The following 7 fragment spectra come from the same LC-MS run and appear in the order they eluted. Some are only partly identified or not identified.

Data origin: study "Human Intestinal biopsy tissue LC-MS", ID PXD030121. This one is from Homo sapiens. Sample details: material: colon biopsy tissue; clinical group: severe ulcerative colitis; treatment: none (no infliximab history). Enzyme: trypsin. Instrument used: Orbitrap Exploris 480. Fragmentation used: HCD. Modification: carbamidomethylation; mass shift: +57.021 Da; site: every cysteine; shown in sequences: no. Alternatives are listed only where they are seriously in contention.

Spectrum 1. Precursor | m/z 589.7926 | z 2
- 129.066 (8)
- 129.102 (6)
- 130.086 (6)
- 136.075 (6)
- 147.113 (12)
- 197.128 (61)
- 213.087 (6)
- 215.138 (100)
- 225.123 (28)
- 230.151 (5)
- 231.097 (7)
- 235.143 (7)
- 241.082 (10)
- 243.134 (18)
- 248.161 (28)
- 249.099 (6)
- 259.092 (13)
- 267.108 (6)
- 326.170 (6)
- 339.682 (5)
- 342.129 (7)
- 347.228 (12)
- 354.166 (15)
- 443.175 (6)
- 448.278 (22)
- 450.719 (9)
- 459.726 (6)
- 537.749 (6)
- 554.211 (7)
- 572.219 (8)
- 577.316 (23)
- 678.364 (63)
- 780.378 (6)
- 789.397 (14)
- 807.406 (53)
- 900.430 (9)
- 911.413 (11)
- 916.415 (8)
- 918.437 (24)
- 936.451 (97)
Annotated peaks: 129.102 (y1-H2O+), 130.086 (y1-NH3+), 147.113 (y1+), 213.087 (int ET-H2O), 215.138 (a2+), 225.123 (b2-H2O+), 230.151 (y2-H2O+), 231.097 (int ET), 241.082 (int EE-H2O), 243.134 (b2+), 248.161 (y2+), 259.092 (int EE), 339.682 (y6++), 347.228 (y3+), 354.166 (b3-H2O+), 448.278 (y4+), 459.726 (y8-H2O++), 577.316 (y5+), 678.364 (y6+), 789.397 (y7-H2O+), 807.406 (y7+), 918.437 (y8-H2O+), 936.451 (y8+)
Sequences that fit:
1. EIEETETVTK: very high, 99%
Elemental formula: C49H83N11O22
Error: -0.6 ppm
Protein match: Caldesmon (CALD1, Q05682)
Protein positions: 161-170
Stretches of unproven order: E1-I2

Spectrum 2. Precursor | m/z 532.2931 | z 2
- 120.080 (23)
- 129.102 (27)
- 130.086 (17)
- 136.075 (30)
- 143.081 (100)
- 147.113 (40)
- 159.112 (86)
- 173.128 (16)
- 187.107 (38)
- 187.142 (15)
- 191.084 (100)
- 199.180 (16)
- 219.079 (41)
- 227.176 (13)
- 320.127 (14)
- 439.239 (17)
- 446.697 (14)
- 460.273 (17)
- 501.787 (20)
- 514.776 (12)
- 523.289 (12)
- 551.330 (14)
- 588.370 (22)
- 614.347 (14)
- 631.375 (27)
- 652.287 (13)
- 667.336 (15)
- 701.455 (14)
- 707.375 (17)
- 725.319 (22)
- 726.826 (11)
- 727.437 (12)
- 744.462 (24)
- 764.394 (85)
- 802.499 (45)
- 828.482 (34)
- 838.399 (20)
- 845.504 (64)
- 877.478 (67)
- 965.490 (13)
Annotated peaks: 129.102 (y1-H2O+), 130.086 (y1-NH3+), 147.113 (y1+), 191.084 (a2+), 219.079 (b2+), 320.127 (b3+), 460.273 (y4+), 523.289 (prec-H2O++), 614.347 (y5-NH3+), 631.375 (y5+), 727.437 (y6-NH3+), 744.462 (y6+), 828.482 (y7-NH3+), 845.504 (y7+)
Sequences that fit:
1. SMTLK(carb)EAIK: high, 90%
Elemental formula: C45H82N12O15S
Error: -2.5 ppm
Protein match: Proteasome subunit alpha type-5 (PSMA5, P28066)
Protein positions: 188-196
Stretches of unproven order: S1-M2, E6-I8

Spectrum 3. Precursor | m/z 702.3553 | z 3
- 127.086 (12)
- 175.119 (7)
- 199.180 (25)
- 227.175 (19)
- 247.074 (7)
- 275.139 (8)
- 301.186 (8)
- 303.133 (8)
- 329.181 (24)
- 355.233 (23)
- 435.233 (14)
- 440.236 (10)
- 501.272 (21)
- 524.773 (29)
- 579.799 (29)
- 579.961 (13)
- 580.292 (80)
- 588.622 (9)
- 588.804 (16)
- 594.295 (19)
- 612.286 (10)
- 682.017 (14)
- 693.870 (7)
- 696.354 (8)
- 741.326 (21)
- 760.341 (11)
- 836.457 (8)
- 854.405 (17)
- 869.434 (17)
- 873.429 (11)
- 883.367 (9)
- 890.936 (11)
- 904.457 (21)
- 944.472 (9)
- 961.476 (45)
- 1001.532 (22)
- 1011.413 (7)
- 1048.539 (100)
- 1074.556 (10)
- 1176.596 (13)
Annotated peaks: 175.119 (y1+), 440.236 (y4+), 594.295 (y16+++), 612.286 (y6+), 696.354 (prec-H2O+++), 741.326 (y7+), 854.405 (y8+), 890.936 (y16++)
Sequences that fit:
1. QPVPGQQMTLK(carb)IEGDHGAR: very low, 20%
2. (carb)-QPVPGQQMTLKIEGDHGAR: very low, 10%
3. another sequence or form: moderate, 70%
Same sequence; the site is what is uncertain.

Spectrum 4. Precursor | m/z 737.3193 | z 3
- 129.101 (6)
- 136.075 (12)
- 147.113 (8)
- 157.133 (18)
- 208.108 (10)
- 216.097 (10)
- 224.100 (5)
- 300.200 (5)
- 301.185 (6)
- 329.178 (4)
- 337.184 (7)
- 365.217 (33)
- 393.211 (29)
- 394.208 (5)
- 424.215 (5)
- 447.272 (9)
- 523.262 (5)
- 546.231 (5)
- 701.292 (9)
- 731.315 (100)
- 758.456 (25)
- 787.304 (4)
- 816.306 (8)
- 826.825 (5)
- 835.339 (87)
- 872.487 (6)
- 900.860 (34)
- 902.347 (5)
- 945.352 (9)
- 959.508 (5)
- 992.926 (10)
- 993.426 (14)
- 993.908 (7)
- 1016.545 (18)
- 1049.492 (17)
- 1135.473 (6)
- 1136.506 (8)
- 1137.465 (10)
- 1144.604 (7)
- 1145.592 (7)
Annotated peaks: 129.101 (y1-H2O+), 136.075 (immonium Y), 147.113 (y1+), 208.108 (b2-H2O+), 216.097 (int QS), 393.211 (b4-NH3+), 523.262 (b5-H2O+), 701.292 (y6+), 731.315 (prec-H2O+++), 816.306 (y7+), 826.825 (y15-NH3++), 835.339 (y15++), 900.860 (y16++), 992.926 (y18++), 993.426 (y18++ isotope), 1137.465 (y10+)
Sequences that fit:
1. QPAIMPGQSYGLEDGSCSYK, carrying a sodium ion in place of a proton (+21.982 Da) at an undetermined site: low, 40%
2. another sequence or form: low, 60%

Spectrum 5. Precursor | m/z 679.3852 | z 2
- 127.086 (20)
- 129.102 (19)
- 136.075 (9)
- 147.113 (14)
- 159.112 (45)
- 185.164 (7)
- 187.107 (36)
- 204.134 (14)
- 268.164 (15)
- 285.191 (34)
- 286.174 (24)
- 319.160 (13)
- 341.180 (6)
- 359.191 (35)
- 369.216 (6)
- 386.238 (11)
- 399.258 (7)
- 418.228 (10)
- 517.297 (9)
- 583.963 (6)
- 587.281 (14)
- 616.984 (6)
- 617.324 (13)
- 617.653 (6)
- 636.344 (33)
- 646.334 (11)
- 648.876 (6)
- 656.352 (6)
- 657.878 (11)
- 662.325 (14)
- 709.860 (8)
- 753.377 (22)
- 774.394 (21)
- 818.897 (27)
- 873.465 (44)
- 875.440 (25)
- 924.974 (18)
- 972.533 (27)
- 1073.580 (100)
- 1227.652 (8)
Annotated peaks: 129.102 (y1-H2O+), 147.113 (y1+), 187.107 (y2-NH3+), 204.134 (y2+), 268.164 (b2-NH3+), 285.191 (b2+), 319.160 (y3+), 369.216 (b3-NH3+), 386.238 (b3+), 418.228 (y4+), 517.297 (y5+), 646.334 (y6+), 774.394 (y7+), 873.465 (y8+), 972.533 (y9+), 1073.580 (y10+), 1227.652 (y11-NH3+)
Sequences that fit:
1. IK(carb)TVVQEVVDGK: high, 90%
Elemental formula: C59H104N16O20
Error: -4.0 ppm
Protein match: Keratin, type I cytoskeletal 20 (KRT20, P35900)
Protein positions: 400-411
Stretches of unproven order: I1-K2

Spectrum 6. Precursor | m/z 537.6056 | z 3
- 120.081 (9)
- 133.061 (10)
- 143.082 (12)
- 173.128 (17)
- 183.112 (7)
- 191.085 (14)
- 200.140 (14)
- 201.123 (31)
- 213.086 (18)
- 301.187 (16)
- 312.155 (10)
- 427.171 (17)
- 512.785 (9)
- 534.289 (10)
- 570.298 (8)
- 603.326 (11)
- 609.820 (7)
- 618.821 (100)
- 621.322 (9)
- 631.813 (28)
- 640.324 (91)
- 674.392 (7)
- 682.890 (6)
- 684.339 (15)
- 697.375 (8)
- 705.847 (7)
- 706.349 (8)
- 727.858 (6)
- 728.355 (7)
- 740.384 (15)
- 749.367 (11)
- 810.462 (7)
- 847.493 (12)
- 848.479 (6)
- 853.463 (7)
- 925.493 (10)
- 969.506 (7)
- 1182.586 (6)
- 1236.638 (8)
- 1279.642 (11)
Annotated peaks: 173.128 (a2+), 183.112 (b2-H2O+), 201.123 (b2+), 213.086 (int PD), 301.187 (y3+), 312.155 (int PDV), 534.289 (y9++), 603.326 (y5+), 631.813 (y11-NH3++), 640.324 (y11++), 705.847 (y12++), 706.349 (y12++ isotope), 740.384 (y6+), 749.367 (y13++), 853.463 (y7+), 1182.586 (y10+), 1279.642 (y11+)
Sequences that fit:
1. ISMPDVDLHMK(carb)GPK: high, 85%
2. another sequence or form: very low, 15%
Elemental formula: C69H115N19O21S2
Error: -0.4 ppm
Protein match: Neuroblast differentiation-associated protein AHNAK (AHNAK, Q09666)
Protein positions: 946-959
Stretches of unproven order: V6-D7, M10-K11, G12-K14

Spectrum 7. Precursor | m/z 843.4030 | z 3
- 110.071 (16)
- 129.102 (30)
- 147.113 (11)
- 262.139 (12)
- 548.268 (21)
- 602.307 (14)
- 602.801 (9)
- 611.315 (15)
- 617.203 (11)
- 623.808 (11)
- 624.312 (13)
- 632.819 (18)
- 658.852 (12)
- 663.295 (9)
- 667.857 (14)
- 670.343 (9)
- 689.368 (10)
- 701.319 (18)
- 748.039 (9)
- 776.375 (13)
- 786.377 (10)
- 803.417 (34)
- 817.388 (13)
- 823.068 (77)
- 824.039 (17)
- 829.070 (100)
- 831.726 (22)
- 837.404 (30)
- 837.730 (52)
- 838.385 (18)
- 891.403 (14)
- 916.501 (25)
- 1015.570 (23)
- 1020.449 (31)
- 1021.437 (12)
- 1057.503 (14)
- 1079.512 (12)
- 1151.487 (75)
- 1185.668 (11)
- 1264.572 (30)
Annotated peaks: 110.071 (immonium H), 129.102 (y1-H2O+), 147.113 (y1+), 262.139 (y2+), 548.268 (y5+), 623.808 (b10-H2O++), 624.312 (b10-NH3++), 632.819 (b10++), 663.295 (y6+), 689.368 (b11++), 701.319 (y12++), 776.375 (y7+), 786.377 (b6+), 837.404 (prec-H2O+++), 837.730 (prec-NH3+++), 891.403 (y8+), 1020.449 (y9+), 1057.503 (y18++), 1151.487 (y10+), 1264.572 (y11+)
Sequences that fit:
1. ENK(carb)NEKVIEHIMEDLDTNADK: moderate, 70%
2. ENKNEK(carb)VIEHIMEDLDTNADK: very low, 5%
3. (carb)-ENKNEKVIEHIMEDLDTNADK: very low, 5%
4. another sequence or form: very low, 20%
Same sequence; the site is what is uncertain.